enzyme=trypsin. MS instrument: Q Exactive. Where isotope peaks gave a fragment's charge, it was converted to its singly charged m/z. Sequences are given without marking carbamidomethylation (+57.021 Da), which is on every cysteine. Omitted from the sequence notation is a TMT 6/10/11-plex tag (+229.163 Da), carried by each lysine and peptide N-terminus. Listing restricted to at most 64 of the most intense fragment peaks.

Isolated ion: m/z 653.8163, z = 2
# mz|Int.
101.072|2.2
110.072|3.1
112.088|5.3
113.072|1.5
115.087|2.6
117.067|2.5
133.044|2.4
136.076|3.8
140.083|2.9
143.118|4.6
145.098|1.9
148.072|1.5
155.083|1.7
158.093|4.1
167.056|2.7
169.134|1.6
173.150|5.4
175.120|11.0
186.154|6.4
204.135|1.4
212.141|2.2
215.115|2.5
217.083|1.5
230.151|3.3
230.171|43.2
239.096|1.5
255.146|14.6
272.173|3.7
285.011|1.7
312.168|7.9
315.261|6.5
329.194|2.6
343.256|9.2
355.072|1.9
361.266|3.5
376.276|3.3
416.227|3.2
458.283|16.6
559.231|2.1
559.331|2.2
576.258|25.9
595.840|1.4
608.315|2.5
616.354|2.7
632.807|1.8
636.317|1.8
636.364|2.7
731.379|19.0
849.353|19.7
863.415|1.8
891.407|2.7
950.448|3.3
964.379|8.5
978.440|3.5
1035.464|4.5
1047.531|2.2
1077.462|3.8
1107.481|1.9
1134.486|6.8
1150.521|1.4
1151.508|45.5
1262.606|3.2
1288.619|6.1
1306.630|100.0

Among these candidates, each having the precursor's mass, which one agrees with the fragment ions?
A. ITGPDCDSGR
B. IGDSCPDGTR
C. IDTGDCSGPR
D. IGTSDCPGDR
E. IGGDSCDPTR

Option C, IDTGDCSGPR.

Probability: 0.99
Annotation: Imm-R-NH3 at 112.088 | Imm-C(cam) at 133.044 | y1-NH3 at 158.093 | y1 at 175.120 | tag ion at 230.171 | y2-NH3 at 255.146 | y2 at 272.173 | y3-NH3 at 312.168 | a1 at 315.261 | y3 at 329.194 | b1 at 343.256 | y4 at 416.227 | b2 at 458.283 | y5-NH3 at 559.231 | b3 at 559.331 | y5 at 576.258 | b4 at 616.354 | b5 at 731.379 | y8 at 849.353 | a6 at 863.415 | b6 at 891.407 | a7 at 950.448 | y9 at 964.379 | b7 at 978.440 | b8 at 1035.464 | p at 1306.630